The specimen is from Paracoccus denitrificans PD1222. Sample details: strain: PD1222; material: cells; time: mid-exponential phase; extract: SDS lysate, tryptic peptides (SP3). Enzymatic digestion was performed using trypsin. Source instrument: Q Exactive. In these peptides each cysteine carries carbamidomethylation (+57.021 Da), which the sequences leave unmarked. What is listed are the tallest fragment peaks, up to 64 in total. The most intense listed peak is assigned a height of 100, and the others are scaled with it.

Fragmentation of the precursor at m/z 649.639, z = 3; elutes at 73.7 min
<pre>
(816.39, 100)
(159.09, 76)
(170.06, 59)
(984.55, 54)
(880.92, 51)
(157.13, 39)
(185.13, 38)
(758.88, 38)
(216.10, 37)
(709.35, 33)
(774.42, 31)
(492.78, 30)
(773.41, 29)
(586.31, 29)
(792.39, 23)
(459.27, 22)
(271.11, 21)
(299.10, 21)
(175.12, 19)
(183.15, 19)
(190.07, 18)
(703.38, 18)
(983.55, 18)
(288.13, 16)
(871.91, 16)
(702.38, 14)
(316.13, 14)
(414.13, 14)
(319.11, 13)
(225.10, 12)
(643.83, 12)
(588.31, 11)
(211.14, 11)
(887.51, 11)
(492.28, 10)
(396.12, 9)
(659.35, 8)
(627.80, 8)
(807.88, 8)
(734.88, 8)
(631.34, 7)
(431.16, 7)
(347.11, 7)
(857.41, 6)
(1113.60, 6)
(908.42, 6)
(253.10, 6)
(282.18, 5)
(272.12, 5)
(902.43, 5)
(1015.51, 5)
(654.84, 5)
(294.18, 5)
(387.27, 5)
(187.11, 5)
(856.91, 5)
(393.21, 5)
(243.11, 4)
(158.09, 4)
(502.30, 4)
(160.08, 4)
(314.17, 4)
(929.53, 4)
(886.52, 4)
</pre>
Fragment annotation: 158.09 = y1-NH3 | 159.09 = imm(W) | 175.12 = y1 | 288.13 = a2 | 316.13 = b2 | 431.16 = b3 | 459.27 = y4 | 586.31 = y10++ | 588.31 = y5 | 643.83 = y11++ | 659.35 = y6 | 709.35 = y12++ | 758.88 = y13++ | 807.88 = y14-NH3++ | 816.39 = y14++ | 871.91 = y15-H2O++ | 880.92 = y15++ | 902.43 = y8 | 1015.51 = y9
Hits: {"WEDVMDRLENAEGQVR": "very high, 99%"}
Formula: C81H127N25O29S
Share of listed intensity explained: 42%
Backbone bonds with an ion: 12 of 15
Organism: Paracoccus denitrificans
Precursor neutral mass: 1945.895 Da
Probably mixed in: ALEPLAAEDIVR/2 at m/z 648.86, with 185.13 = b2 | 314.17 = b3 | 387.27 = y3 | 502.30 = y4 | 631.34 = y5 | 702.38 = y6 | 983.55 = y9